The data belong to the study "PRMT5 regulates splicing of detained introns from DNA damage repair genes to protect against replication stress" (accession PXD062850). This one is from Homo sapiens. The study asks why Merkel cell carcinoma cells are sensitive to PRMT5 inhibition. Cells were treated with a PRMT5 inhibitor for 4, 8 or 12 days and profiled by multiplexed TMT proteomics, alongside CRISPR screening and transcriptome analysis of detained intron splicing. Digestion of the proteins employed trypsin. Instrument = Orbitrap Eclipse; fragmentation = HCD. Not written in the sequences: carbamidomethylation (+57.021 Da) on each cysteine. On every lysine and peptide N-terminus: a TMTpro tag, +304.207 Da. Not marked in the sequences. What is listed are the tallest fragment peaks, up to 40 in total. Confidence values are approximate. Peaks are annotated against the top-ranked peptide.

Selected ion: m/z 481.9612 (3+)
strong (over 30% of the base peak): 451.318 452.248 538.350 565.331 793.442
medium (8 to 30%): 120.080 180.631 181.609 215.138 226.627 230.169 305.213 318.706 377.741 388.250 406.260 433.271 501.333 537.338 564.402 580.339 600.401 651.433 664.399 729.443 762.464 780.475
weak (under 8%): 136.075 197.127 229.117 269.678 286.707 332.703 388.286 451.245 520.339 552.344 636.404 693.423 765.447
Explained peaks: y1 (451.318), y2 (538.350), y2^2 (269.678), y3 (651.433), y4 (780.475), b1 (452.248), b2 (565.331), b3 (664.399), b4 (793.442), y2-H2O (520.339), y4-H2O (762.464), b2-CH4SO (501.333), b3-CH4SO (600.401), b4-CH4SO (729.443), a2 (537.338), a3 (636.404), a4 (765.447), VE internal (229.117), tag ion (305.213)
First choice: M[Oxidation]LVELSK
How sure: 99%
Not ruled out: none close
Mods: oxidation on M1; Formula: C52[13C]14H116N10[15N]4O18S; Monoisotopic mass: 1442.8664 Da; Precursor mass error: -3.2 ppm; Share of listed intensity explained: 71%; Backbone bonds with an ion: 6 of 6; Protein match: T-complex protein 1 subunit delta (CCT4, P50991); Residues: 90-96; Organism: Homo sapiens; Order not fixed by the main ion series: none